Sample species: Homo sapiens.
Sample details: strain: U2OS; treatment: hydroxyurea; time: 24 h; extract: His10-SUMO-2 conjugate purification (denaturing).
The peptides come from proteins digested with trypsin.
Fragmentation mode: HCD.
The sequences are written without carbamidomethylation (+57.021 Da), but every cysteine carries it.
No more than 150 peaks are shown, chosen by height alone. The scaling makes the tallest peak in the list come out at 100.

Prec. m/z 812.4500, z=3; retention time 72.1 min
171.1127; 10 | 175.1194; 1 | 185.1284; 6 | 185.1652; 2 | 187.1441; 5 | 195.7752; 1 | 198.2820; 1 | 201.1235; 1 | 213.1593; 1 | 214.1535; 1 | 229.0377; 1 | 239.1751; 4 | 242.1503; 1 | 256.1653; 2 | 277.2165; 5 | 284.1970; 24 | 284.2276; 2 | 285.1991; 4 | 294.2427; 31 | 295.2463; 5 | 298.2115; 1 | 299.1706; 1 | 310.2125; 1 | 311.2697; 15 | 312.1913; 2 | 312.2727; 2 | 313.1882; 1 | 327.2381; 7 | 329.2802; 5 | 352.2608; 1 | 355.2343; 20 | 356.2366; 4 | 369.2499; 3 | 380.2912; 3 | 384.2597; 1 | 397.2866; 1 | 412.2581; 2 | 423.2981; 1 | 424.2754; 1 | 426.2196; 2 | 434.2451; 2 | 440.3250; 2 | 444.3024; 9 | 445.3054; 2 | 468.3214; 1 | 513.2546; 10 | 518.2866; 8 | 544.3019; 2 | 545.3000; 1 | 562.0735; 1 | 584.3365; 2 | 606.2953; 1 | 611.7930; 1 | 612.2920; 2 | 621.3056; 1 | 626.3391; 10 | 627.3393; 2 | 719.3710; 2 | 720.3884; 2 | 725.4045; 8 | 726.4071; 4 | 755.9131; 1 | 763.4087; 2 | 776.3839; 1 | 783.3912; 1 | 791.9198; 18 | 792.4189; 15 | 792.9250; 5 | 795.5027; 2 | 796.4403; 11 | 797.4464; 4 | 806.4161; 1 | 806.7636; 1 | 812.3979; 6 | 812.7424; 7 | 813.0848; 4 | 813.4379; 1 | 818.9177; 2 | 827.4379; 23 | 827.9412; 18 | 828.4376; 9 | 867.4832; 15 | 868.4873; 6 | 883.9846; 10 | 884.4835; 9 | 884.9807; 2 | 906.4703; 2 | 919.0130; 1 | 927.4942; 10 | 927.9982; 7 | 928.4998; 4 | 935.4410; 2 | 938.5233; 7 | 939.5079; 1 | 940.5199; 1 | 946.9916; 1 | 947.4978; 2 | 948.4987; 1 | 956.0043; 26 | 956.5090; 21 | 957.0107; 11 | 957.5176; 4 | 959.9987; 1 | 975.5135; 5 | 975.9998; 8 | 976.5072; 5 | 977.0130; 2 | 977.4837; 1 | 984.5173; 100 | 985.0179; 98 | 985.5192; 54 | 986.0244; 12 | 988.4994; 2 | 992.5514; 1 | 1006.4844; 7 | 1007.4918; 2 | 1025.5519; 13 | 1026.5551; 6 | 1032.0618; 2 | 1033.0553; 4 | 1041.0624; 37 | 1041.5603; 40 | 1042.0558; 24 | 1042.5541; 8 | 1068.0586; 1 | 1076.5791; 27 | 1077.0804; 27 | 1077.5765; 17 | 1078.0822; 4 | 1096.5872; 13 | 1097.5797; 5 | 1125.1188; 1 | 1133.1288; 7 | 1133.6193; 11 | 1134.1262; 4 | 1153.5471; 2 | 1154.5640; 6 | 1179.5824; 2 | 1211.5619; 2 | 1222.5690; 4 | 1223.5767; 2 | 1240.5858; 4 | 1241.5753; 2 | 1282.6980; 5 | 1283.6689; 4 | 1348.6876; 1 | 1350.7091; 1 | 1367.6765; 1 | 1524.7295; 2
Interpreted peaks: 171.1127 b2, 175.1194 y1, 185.1284 LA internal, 185.1652 VL-CO internal, 201.1235 SL internal, 213.1593 VL internal, 242.1503 ALG internal, 284.1970 b3, 285.1991 b3 13C, 298.2115 LAL internal, 299.1706 ALGG internal, 327.2381 a4, 355.2343 b4, 356.2366 b4 13C, 440.3250 a5, 444.3024 y3, 445.3054 y3 13C, 468.3214 b5, 584.3365 y10^2, 763.4087 y14^2, 791.9198 y15^2, 792.4189 y15^2 13C, 792.9250 y15^2 13C2, 818.9177 y16-NH3^2, 827.4379 y16^2, 827.9412 y16^2 13C, 828.4376 y16^2 13C2, 883.9846 y17^2, 884.4835 y17^2 13C, 884.9807 y17^2 13C2, 927.4942 y18^2, 927.9982 y18^2 13C, 928.4998 y18^2 13C2, 946.9916 y19-H2O^2, 947.4978 y19-NH3^2, 956.0043 y19^2, 956.5090 y19^2 13C, 957.0107 y19^2 13C2, 957.5176 y19^2 13C3, 975.5135 y20-H2O^2, 975.9998 y20-NH3^2, 976.5072 y20-NH3^2 13C, 977.0130 y20-NH3^2 13C2, 984.5173 y20^2, 985.0179 y20^2 13C, 985.5192 y20^2 13C2, 986.0244 y20^2 13C3, 1032.0618 y21-H2O^2, 1041.0624 y21^2, 1041.5603 y21^2 13C, 1042.0558 y21^2 13C2, 1042.5541 y21^2 13C3, 1068.0586 y22-NH3^2, 1076.5791 y22^2, 1077.0804 y22^2 13C, 1077.5765 y22^2 13C2, 1078.0822 y22^2 13C3, 1133.1288 y23^2, 1350.7091 y12-NH3
Peptide: AVLALGGSLAGSAAEASHLVTDRIR (very strong)
Calculated mass: 2434.3292 Da | Explained intensity: 70%